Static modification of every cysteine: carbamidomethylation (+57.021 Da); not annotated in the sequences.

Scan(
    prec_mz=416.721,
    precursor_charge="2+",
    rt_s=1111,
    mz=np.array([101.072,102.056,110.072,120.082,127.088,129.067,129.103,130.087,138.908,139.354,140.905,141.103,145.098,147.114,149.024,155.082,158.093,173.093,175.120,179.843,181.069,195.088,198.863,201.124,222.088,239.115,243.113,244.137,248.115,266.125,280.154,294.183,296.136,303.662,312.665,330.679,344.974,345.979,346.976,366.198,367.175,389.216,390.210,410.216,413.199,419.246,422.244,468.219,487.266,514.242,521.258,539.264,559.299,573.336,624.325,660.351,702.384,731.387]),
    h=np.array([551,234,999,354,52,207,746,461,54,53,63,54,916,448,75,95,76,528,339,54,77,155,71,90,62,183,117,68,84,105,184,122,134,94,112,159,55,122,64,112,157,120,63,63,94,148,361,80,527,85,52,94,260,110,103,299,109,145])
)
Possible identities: {"TATHGAFK": "99%"}
Molecular formula: C37H57N11O11; Monoisotopic mass: 831.4239 Da; Bond coverage: 7 of 7; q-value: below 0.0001
Fragment assignments:
y1: 147.114
y2: 294.183
y4: 422.244
y5: 559.299
y5++: 280.154
y6: 660.351
y6++: 330.679
y7: 731.387
y7++: 366.198
b2: 173.093
b5: 468.219
b6: 539.264
y1-H2O: 129.103
y1-NH3: 130.087
b2-H2O: 155.082
a2: 145.098
internal GA-CO: 101.072
internal GA: 129.067
internal HG: 195.088
internal TH: 239.115
internal HGA: 266.125
internal THG: 296.136
internal ATHG: 367.175
internal HGAF: 413.199
immonium H: 110.072
immonium F: 120.082

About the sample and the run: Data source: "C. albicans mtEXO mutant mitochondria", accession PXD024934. Source species: Candida albicans. Sample details: material: isolated mitochondria; extract: FASP trypsin digest. Digestion of the proteins employed trypsin. Fragment spectra were generated by HCD and measured on LTQ Orbitrap Elite.